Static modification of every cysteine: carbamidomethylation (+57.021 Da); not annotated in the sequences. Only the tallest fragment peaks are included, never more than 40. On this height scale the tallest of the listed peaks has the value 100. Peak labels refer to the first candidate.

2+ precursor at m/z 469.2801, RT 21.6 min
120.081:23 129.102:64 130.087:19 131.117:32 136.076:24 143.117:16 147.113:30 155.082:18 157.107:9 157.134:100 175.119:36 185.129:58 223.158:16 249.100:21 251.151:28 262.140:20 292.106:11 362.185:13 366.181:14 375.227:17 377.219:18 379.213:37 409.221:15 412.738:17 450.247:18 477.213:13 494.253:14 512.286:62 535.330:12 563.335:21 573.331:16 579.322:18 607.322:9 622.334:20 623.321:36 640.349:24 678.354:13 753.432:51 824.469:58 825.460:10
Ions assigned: 147.113 is y1 +K | 262.140 is y2 +D | 375.227 is y3 +L | 512.286 is y4 +H | 640.349 is y5 +Q | 753.432 is y6 +I | 377.219 is y6++ | 824.469 is y7 +A | 412.738 is y7++ | 185.129 is b2 +IA | 563.335 is b5 +IQH | 129.102 is y1-H2O | 130.087 is y1-NH3 | 622.334 is y5-H2O | 623.321 is y5-NH3 | 157.134 is a2 | 223.158 is internal-HL-CO | 251.151 is internal-HL | 366.181 is internal-HLD | 379.213 is internal-IQH | 450.247 is internal-AIQH
Best match: IAIQHLDK
Confidence in the match: 99%
Modifications: none
Chemical formula: C42H72N12O12
Calculated mass: 936.5393 Da
Mass error: +6.8 ppm
Share of listed intensity explained: 69%
Bonds covered: 7 of 7
Precursor neutral mass: 936.546 Da
Stretches of unproven order: none

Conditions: Organism of origin: Mus musculus. Conditions of this sample: strain: RAW 264.7; material: histones from macrophage cell nuclei; extract: acid extraction, chemical acetylation with 13C4,D6-acetic anhydride, tryptic digest; method: nano-LC-MS/MS, Orbitrap, DDA with inclusion list. Protein cleavage by trypsin. Fragmentation used: HCD.